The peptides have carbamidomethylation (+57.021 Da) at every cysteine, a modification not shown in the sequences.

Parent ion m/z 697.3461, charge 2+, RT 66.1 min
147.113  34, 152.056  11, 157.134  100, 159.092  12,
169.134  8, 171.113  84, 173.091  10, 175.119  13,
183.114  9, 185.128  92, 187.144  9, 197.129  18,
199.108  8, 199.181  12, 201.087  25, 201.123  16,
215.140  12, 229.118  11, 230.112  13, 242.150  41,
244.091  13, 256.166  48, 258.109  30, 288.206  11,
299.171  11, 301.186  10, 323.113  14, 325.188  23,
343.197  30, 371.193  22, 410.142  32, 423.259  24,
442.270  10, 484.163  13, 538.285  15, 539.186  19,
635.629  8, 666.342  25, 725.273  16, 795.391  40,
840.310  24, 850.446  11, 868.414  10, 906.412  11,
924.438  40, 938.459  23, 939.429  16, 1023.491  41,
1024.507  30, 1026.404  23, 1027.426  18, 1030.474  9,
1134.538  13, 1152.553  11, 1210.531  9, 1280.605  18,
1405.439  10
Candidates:
  LGAEVEEGADYLK (0.99)
PTMs: none
Molecular formula: C61H96N14O23
Monoisotopic mass: 1392.6773 Da
Precursor error: +0.3 ppm
Share of listed intensity explained: 38%
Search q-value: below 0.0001
Taxon: Cupriavidus metallidurans
Measured neutral mass: 1392.678 Da
Order not shown by the fragments: G8-A9, Y11-L12
Assignments: y1 +K (147.113), y3 +YL (423.259), y4 +D (538.285), y6 +GA (666.342), y7 +E (795.391), y8 +E (924.438), y9 +V (1023.491), y10 +E (1152.553), y12 +GA (1280.605), b2 +LG (171.113), b3 +A (242.150), b4 +E (371.193), y8-H2O (906.412), y10-H2O (1134.538), a4 (343.197), internal-GAE (258.109)

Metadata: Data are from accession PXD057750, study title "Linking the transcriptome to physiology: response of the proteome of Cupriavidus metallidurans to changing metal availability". Organism of origin: Cupriavidus metallidurans CH34. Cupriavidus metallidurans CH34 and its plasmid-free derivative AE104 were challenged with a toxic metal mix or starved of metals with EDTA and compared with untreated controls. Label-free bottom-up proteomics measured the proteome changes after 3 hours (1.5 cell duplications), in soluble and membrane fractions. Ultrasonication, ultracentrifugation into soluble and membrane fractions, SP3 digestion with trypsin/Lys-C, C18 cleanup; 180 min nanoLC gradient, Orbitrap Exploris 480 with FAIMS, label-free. The sample: medium: Tris-buffered mineral salt medium with sodium gluconate. Cleavage enzyme: trypsin. Tandem mass spectra were obtained on Orbitrap Exploris 480 by means of HCD fragmentation.